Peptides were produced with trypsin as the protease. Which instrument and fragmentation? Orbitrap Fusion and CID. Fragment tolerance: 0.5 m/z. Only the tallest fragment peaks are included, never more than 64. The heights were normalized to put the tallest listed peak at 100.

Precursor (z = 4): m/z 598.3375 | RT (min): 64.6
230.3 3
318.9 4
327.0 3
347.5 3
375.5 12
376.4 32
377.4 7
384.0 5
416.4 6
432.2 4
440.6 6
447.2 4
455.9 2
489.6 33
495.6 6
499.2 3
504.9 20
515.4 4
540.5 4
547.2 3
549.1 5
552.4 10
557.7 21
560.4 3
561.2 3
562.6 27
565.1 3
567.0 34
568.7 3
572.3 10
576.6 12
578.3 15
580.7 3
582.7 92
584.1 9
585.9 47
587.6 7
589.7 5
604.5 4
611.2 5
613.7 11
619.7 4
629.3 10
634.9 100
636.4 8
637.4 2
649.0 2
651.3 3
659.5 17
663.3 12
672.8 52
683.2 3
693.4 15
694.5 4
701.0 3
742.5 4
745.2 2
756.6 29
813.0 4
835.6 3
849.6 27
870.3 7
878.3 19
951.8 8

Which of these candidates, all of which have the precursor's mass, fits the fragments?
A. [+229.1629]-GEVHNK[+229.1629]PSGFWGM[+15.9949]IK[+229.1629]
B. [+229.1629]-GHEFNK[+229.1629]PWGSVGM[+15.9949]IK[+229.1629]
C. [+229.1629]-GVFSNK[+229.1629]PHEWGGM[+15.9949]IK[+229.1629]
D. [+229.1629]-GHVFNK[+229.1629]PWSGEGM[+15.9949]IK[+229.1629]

Selected: A, [+229.1629]-GEVHNK[+229.1629]PSGFWGM[+15.9949]IK[+229.1629]. Tally of matched b and y ions: 29 for A, 17 for B, 17 for C and 18 for D.

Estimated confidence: 99%
Fragment matches: y(1) (376.4) | y(2) (489.6) | y(3) (636.4) | y(4) (693.4) | y(11)^2 (870.3) | y(13)^3 (659.5) | b(2) (416.4) | b(3) (515.4) | b(6)^2 (562.6) | b(7)^2 (611.2) | b(9)^2 (683.2) | b(10)^2 (756.6) | b(11)^2 (849.6) | b(11)^3 (567.0) | b(12)^2 (878.3) | b(13)^2 (951.8) | b(14)^3 (672.8) | y(8)^2 or b(12)^3 (585.9) | y(1) 13C (377.4) | y(3) 13C (637.4) | y(4) 13C (694.5)